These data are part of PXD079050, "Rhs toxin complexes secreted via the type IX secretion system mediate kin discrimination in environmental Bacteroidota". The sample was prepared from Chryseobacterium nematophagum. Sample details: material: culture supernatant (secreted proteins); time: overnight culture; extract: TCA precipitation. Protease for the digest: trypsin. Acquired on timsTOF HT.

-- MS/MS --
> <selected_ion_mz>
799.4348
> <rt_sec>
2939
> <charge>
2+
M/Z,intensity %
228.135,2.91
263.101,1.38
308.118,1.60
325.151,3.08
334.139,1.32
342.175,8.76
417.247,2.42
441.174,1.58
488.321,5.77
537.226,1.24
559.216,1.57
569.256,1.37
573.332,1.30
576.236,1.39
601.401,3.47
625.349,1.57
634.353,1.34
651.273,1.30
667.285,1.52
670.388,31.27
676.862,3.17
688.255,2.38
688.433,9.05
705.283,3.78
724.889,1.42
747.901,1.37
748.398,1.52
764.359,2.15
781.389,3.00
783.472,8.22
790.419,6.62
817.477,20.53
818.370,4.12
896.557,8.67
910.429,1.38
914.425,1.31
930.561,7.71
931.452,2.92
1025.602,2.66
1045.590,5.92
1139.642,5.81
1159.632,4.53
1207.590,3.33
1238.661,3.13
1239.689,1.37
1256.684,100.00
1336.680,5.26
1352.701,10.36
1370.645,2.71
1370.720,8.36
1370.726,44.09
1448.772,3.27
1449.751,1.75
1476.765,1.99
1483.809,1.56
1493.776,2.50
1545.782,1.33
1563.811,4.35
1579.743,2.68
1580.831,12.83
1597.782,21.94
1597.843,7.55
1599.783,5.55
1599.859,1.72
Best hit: NLNPNDIESISILR
Assignment confidence: 0.99
Molecular formula: C68H116N20O24
Share of listed intensity explained: 58%
Bond coverage: 10 of 13
Matched peaks:
488.321 → y4
601.401 → y5
688.433 → y6
817.477 → y7
930.561 → y8
1045.590 → y9
1159.632 → y10
1256.684 → y11
1370.726 → y12
1483.809 → y13
228.135 → b2
342.175 → b3
781.389 → b7
910.429 → b8
1238.661 → y11-18
1352.701 → y12-18
676.862 → y12-18^2
325.151 → b3-17
651.273 → b6-17
764.359 → b7-17
790.419 → p-18^2
441.174 → NPND internal
569.256 → PNDIE internal